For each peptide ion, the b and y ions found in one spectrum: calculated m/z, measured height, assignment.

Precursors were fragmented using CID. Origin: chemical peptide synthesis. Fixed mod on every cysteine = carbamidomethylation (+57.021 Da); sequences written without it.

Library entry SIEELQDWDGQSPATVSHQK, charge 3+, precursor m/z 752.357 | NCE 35
mass=1027.974;height=100 [y18++],
mass=842.390;height=54 [y15++],
mass=778.360;height=38 [y14++],
mass=963.453;height=35 [y17++],
mass=898.932;height=30 [y16++],
mass=720.847;height=23 [y13++],
mass=627.807;height=12 [y12++],
mass=572.293;height=8 [b5],
mass=459.209;height=6 [b4],
mass=954.500;height=6 [y9],
mass=570.294;height=6 [y11++],
mass=700.351;height=5 [b6],
mass=434.238;height=5 [y8++],
mass=477.754;height=4 [y9++],
mass=499.262;height=4 [y4],
mass=815.378;height=3 [b7],
mass=330.166;height=3 [b3],
mass=867.468;height=3 [y8],
mass=699.378;height=2 [y6],
mass=1116.484;height=2 [b9],
mass=412.230;height=2 [y3],
mass=1001.457;height=2 [b8],
mass=598.331;height=2 [y5],
mass=1301.564;height=2 [b11],
mass=1139.580;height=1 [y11],
mass=1388.596;height=1 [b12],
mass=541.783;height=1 [y10++],
mass=770.416;height=1 [y7],
mass=385.711;height=1 [y7++],
mass=350.193;height=1 [y6++],
mass=1254.607;height=1 [y12],
mass=275.171;height=1 [y2],
mass=1082.559;height=1 [y10],
mass=299.669;height=1 [y5++],
mass=990.950;height=1 [b18++],
mass=1173.506;height=1 [b10],
mass=1084.516;height=1 [y19++],
mass=250.135;height=1 [y4++],
mass=1556.686;height=1 [b14],
mass=1440.687;height=1 [y13],
mass=1555.714;height=1 [y14]

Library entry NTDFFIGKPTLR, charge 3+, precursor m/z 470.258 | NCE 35
mass=597.338;height=100 [y10++],
mass=539.824;height=21 [y9++],
mass=486.303;height=19 [y4],
mass=647.861;height=16 [y11++],
mass=216.098;height=10 [b2],
mass=336.214;height=4 [y6++],
mass=392.756;height=4 [y7++],
mass=243.655;height=3 [y4++],
mass=466.290;height=3 [y8++],
mass=671.420;height=2 [y6],
mass=462.235;height=2 [b8++],
mass=331.125;height=1 [b3],
mass=307.703;height=1 [y5++],
mass=389.251;height=1 [y3],
mass=738.346;height=1 [b6],
mass=625.262;height=1 [b5],
mass=614.398;height=1 [y5],
mass=288.203;height=1 [y2],
mass=175.119;height=1 [y1],
mass=784.504;height=1 [y7],
mass=478.193;height=1 [b4],
mass=617.827;height=1 [b11++],
mass=795.367;height=1 [b7],
mass=923.462;height=1 [b8],
mass=561.285;height=1 [b10++],
mass=931.572;height=1 [y8],
mass=144.605;height=1 [y2++],
mass=195.129;height=1 [y3++],
mass=1020.515;height=1 [b9]

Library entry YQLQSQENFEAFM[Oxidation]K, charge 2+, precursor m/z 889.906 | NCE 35
mass=744.345;height=100 [y12++],
mass=1246.541;height=97 [y10],
mass=1031.450;height=54 [y8],
mass=512.254;height=46 [y4],
mass=1487.683;height=42 [y12],
mass=1374.599;height=36 [y11],
mass=641.296;height=31 [y5],
mass=292.129;height=31 [b2],
mass=902.408;height=28 [y7],
mass=1159.509;height=27 [y9],
mass=441.217;height=24 [y3],
mass=788.365;height=23 [y6],
mass=1267.559;height=20 [b10],
mass=533.272;height=18 [b4],
mass=1338.596;height=17 [b11],
mass=405.213;height=16 [b3],
mass=877.405;height=15 [b7],
mass=748.362;height=14 [b6],
mass=1138.516;height=14 [b9],
mass=1485.664;height=14 [b12],
mass=808.375;height=14 [y13++],
mass=620.304;height=13 [b5],
mass=1632.700;height=11 [b13],
mass=687.803;height=9 [y11++],
mass=991.448;height=9 [b8],
mass=294.148;height=6 [y2],
mass=516.229;height=5 [y8++],
mass=580.258;height=2 [y9++],
mass=1615.742;height=2 [y13]

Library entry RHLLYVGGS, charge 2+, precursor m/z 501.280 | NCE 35
mass=448.759;height=100 [b8++],
mass=782.467;height=93 [b6],
mass=683.399;height=86 [b5],
mass=420.248;height=71 [b7++],
mass=520.335;height=65 [b4],
mass=482.225;height=47 [y5],
mass=391.737;height=39 [b6++],
mass=319.161;height=29 [y4],
mass=407.251;height=24 [b3],
mass=839.489;height=17 [b7],
mass=595.309;height=15 [y6],
mass=342.203;height=15 [b5++],
mass=294.167;height=11 [b2],
mass=220.093;height=10 [y3],
mass=708.393;height=8 [y7],
mass=163.071;height=6 [y2],
mass=896.510;height=4 [b8],
mass=423.229;height=1 [y8++],
mass=845.452;height=1 [y8]

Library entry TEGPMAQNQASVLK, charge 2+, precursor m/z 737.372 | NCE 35
mass=622.327;height=100 [y12++],
mass=593.816;height=25 [y11++],
mass=887.495;height=22 [y8],
mass=958.532;height=21 [y9],
mass=759.436;height=17 [y7],
mass=517.334;height=7 [y5],
mass=446.297;height=6 [y4],
mass=715.308;height=6 [b7],
mass=1243.646;height=5 [y12],
mass=587.249;height=5 [b6],
mass=1214.547;height=4 [b12],
mass=260.197;height=4 [y2],
mass=645.393;height=4 [y6],
mass=1327.631;height=4 [b13],
mass=359.265;height=3 [y3],
mass=1089.572;height=3 [y10],
mass=1186.625;height=3 [y11],
mass=1028.447;height=3 [b10],
mass=686.848;height=2 [y13++],
mass=1115.479;height=2 [b11],
mass=516.212;height=2 [b5],
mass=829.351;height=2 [b8],
mass=957.409;height=2 [b9],
mass=545.290;height=1 [y10++],
mass=231.098;height=1 [b2],
mass=288.119;height=1 [b3],
mass=385.172;height=1 [b4],
mass=444.251;height=1 [y8++]

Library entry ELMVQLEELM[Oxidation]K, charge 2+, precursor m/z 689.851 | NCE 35
mass=906.460;height=100 [y7],
mass=778.401;height=69 [y6],
mass=665.317;height=62 [y5],
mass=536.275;height=50 [y4],
mass=1005.529;height=41 [y8],
mass=568.788;height=21 [y9++],
mass=1136.569;height=17 [y9],
mass=843.428;height=17 [b7],
mass=374.174;height=16 [b3],
mass=714.385;height=15 [b6],
mass=407.232;height=13 [y3],
mass=473.243;height=13 [b4],
mass=601.301;height=13 [b5],
mass=1232.590;height=13 [b10],
mass=503.268;height=11 [y8++],
mass=243.134;height=11 [b2],
mass=972.471;height=8 [b8],
mass=294.148;height=8 [y2],
mass=1085.555;height=6 [b9],
mass=453.734;height=5 [y7++],
mass=625.330;height=1 [y10++],
mass=1249.653;height=1 [y10]

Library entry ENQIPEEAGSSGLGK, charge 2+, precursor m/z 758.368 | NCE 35
mass=1031.500;height=100 [y11],
mass=485.235;height=18 [b4],
mass=372.151;height=8 [b3],
mass=1144.584;height=4 [y12],
mass=605.325;height=4 [y7],
mass=676.362;height=4 [y8],
mass=805.405;height=2 [y9],
mass=636.825;height=2 [y13++],
mass=516.254;height=1 [y11++],
mass=911.411;height=1 [b8],
mass=840.373;height=1 [b7],
mass=548.304;height=1 [y6],
mass=934.448;height=1 [y10],
mass=1312.602;height=1 [b13],
mass=461.272;height=1 [y5],
mass=572.796;height=1 [y12++],
mass=244.093;height=1 [b2],
mass=374.240;height=1 [y4],
mass=1272.643;height=1 [y13],
mass=1142.496;height=1 [b11],
mass=711.331;height=1 [b6],
mass=968.432;height=1 [b9],
mass=1055.464;height=1 [b10],
mass=1369.623;height=1 [b14],
mass=582.288;height=1 [b5],
mass=1199.517;height=1 [b12],
mass=693.847;height=1 [y14++],
mass=317.218;height=1 [y3],
mass=403.206;height=1 [y9++]

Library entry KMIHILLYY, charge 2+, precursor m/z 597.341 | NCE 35
mass=506.804;height=100 [b8++],
mass=849.538;height=43 [b7],
mass=345.145;height=35 [y2],
mass=1012.601;height=26 [b8],
mass=182.081;height=24 [y1],
mass=623.370;height=15 [b5],
mass=736.454;height=15 [b6],
mass=571.313;height=12 [y4],
mass=425.273;height=10 [b7++],
mass=821.456;height=8 [y6],
mass=510.286;height=8 [b4],
mass=458.229;height=5 [y3],
mass=373.227;height=4 [b3],
mass=1065.580;height=4 [y8],
mass=411.231;height=3 [y6++],
mass=368.731;height=2 [b6++],
mass=934.540;height=2 [y7],
mass=467.773;height=1 [y7++],
mass=684.397;height=1 [y5],
mass=260.143;height=1 [b2],
mass=312.189;height=1 [b5++]

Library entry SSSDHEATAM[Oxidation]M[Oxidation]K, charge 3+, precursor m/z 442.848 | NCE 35
mass=576.737;height=100 [y10++],
mass=620.253;height=20 [y11++],
mass=408.162;height=19 [b8++],
mass=407.178;height=11 [y7++],
mass=533.221;height=11 [y9++],
mass=175.071;height=10 [b2],
mass=613.268;height=9 [y5],
mass=512.221;height=8 [y4],
mass=307.138;height=8 [y5++],
mass=377.130;height=6 [b4],
mass=475.707;height=4 [y8++],
mass=590.716;height=4 [b11++],
mass=147.113;height=3 [y1],
mass=714.269;height=3 [b7],
mass=262.103;height=3 [b3],
mass=684.305;height=3 [y6],
mass=514.189;height=2 [b5],
mass=294.148;height=1 [y2],
mass=322.120;height=1 [b6++],
mass=813.348;height=1 [y7],
mass=643.232;height=1 [b6],
mass=441.184;height=1 [y3],
mass=517.198;height=1 [b10++],
mass=256.614;height=1 [y4++]

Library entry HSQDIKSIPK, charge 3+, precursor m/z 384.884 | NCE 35
mass=343.234;height=100 [y6++],
mass=468.184;height=43 [b4],
mass=444.282;height=8 [y4],
mass=455.243;height=6 [b8++],
mass=508.293;height=4 [y9++],
mass=244.166;height=4 [y2],
mass=581.268;height=4 [b5],
mass=503.769;height=3 [b9++],
mass=572.377;height=3 [y5],
mass=286.692;height=2 [y5++],
mass=225.098;height=2 [b2],
mass=147.113;height=1 [y1],
mass=357.250;height=1 [y3],
mass=464.777;height=1 [y8++],
mass=355.185;height=1 [b6++],
mass=709.363;height=1 [b6],
mass=398.701;height=1 [b7++],
mass=353.157;height=1 [b3],
mass=234.596;height=1 [b4++],
mass=685.461;height=1 [y6],
mass=222.644;height=1 [y4++],
mass=909.479;height=1 [b8],
mass=400.747;height=1 [y7++],
mass=796.395;height=1 [b7],
mass=800.488;height=1 [y7],
mass=179.128;height=1 [y3++],
mass=177.082;height=1 [b3++]